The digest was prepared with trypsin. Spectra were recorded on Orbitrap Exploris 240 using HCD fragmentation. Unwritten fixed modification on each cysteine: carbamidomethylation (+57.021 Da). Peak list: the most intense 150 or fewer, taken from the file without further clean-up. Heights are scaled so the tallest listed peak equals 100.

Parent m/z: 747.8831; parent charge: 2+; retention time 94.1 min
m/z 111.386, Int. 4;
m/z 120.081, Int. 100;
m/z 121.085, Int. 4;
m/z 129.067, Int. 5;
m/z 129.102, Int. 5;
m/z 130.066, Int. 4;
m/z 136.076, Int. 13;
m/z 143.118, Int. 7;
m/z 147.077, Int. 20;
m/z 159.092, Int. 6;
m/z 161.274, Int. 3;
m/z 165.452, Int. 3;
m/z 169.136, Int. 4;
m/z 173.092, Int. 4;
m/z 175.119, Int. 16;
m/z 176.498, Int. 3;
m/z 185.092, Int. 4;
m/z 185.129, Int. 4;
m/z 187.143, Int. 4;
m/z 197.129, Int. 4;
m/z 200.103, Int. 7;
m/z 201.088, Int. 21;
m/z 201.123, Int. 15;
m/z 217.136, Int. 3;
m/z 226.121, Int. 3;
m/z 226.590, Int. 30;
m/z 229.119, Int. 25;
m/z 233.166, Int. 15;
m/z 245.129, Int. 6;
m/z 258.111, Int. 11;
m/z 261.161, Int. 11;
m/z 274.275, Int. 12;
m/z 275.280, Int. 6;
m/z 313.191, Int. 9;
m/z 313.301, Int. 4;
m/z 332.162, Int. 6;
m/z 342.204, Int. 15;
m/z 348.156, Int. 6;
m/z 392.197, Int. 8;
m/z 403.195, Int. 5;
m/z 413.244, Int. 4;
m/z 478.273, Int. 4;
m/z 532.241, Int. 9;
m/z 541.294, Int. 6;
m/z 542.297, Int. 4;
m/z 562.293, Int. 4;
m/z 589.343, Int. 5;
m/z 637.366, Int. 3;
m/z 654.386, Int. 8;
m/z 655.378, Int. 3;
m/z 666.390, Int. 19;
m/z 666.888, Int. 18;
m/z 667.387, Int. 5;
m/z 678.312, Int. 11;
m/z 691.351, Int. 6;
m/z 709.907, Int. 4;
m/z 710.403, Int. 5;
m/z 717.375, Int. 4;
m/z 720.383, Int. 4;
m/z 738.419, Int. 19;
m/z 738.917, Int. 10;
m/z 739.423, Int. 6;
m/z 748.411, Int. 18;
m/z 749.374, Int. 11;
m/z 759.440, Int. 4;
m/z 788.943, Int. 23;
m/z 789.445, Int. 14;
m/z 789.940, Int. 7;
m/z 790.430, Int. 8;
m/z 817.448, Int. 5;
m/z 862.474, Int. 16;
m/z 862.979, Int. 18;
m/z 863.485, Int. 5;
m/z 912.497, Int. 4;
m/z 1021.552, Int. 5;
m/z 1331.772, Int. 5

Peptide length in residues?
Length: 14 residues.

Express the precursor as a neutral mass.
The value is 1493.752 Da, the product of (m/z − 1.00728) and 2.

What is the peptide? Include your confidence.
DLLAQLYPSFAEGA
Conf.: 0.99

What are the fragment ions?
immonium F (120.081), b2 (229.119), y2 (147.077), a2 (201.123), b3 (342.204), immonium Y (136.076), y7 (678.312), y3-H2O (258.111), int LAQ (313.191), int PSFAE (532.241), b6 (654.386), int YPS (348.156), int PSF (332.162), y2-H2O (129.067), b7 (817.448), immonium F iso1 (121.085), b4 (413.244)

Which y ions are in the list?
y2 and y7.

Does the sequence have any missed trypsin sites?
No missed sites.

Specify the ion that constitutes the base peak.
The peak at m/z 120.081 is assigned to immonium F, which represents the immonium ion of phenylalanine.

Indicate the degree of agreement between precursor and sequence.
That is an error of +7.6 ppm, since the calculated m/z is 747.8774.